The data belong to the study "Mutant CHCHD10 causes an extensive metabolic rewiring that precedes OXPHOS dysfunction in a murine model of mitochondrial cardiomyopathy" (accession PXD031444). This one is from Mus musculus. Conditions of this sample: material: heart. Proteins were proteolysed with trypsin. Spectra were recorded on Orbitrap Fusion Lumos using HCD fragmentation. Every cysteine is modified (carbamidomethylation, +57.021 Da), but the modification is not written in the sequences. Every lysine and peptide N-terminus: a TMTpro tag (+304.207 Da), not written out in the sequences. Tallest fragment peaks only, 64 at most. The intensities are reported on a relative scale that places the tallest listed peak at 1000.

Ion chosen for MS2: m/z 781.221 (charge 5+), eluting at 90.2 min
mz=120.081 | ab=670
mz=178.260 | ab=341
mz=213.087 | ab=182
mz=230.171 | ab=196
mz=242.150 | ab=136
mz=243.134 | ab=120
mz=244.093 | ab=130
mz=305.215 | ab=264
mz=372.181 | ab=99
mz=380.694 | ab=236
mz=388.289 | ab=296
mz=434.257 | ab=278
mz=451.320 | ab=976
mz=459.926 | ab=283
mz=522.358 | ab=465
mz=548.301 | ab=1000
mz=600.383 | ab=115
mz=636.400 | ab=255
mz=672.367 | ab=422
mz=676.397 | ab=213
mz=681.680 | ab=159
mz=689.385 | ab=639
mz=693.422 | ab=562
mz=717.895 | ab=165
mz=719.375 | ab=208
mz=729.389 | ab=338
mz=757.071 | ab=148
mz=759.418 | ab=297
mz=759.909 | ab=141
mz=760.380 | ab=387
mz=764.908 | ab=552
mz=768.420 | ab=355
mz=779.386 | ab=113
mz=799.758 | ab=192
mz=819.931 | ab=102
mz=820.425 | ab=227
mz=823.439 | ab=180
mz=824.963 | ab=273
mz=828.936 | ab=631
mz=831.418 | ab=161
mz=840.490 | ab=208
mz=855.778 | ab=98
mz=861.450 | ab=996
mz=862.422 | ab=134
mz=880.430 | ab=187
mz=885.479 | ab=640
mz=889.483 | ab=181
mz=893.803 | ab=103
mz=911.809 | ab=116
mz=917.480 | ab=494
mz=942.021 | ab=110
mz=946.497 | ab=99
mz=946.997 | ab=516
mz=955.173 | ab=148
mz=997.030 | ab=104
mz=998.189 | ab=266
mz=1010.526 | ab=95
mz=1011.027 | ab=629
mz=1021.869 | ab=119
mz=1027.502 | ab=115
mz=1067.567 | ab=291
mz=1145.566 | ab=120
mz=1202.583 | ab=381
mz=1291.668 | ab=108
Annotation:
mz,ion
451.320,y1
522.358,y2
636.400,y3
693.422,y4
840.490,y5
672.367,y10++
729.389,y11++
764.908,y12++
828.936,y13++
885.479,y14++
942.021,y15++
434.257,b1
548.301,b2
946.497,b12++
1010.526,b13++
676.397,y4-NH3
819.931,y13-H2O++
820.425,y13-NH3++
759.418,b9-NH3++
242.150,internal QI
243.134,internal LE
244.093,internal DQ
120.081,imm(F)
305.215,tag ion
Candidates:
1. ENPNANKGTLEDQIIQANPALEAFGNAK + a sodium ion in place of a proton (+21.982 Da) (site open) (0.90)
Precursor neutral mass: 3901.069 Da